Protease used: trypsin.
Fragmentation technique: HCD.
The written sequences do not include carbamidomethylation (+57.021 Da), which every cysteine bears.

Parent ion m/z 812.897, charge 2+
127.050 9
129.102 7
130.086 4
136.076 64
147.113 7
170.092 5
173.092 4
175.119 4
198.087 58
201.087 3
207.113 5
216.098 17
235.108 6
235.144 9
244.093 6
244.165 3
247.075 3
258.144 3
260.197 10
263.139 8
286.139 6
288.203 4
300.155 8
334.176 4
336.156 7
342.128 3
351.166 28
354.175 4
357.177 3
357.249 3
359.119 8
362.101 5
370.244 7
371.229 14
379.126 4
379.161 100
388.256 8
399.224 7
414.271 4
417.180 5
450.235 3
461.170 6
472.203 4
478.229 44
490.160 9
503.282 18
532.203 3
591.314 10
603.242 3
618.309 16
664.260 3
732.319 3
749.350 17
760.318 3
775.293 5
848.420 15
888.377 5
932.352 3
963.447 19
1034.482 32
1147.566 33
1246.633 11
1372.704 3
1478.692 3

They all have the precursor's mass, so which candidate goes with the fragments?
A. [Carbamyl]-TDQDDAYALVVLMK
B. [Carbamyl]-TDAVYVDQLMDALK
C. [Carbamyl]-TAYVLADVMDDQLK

Choice C ([Carbamyl]-TAYVLADVMDDQLK). The matched b and y ions number 2 for A, 3 for B and 16 for C.

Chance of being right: 99%
Peak annotations: 379.161 b3 | 136.076 imm(Y) | 198.087 b2-H2O | 478.229 b4 | 1147.566 y10 | 1034.482 y9 | 351.166 a3 | 963.447 y8 | 503.282 y4 | 749.350 y6 | 216.098 b2 | 618.309 y5 | 848.420 y7 | 371.229 y3-NH3 | 1246.633 y11 | 260.197 y2 | 591.314 b5 | 235.144 int. YV-CO | 490.160 int. MDDQ | 388.256 y3 | 263.139 int. YV | 359.119 int. DDQ | 300.155 int. LAD | 370.244 y3-H2O | 147.113 y1 | 399.224 int. VLAD | 129.102 y1-H2O | 235.108 int. AY | 286.139 int. ADV | 244.093 int. DQ | 461.170 int. DVMD | 362.101 int. MDD | 417.180 int. ADVM | 207.113 int. AY-CO | 334.176 int. AYV | 130.086 y1-NH3 | 472.203 int. DDQL | 357.177 int. DQL | 450.235 a4 | 1478.692 b13 | 732.319 y6-NH3 | 247.075 int. MD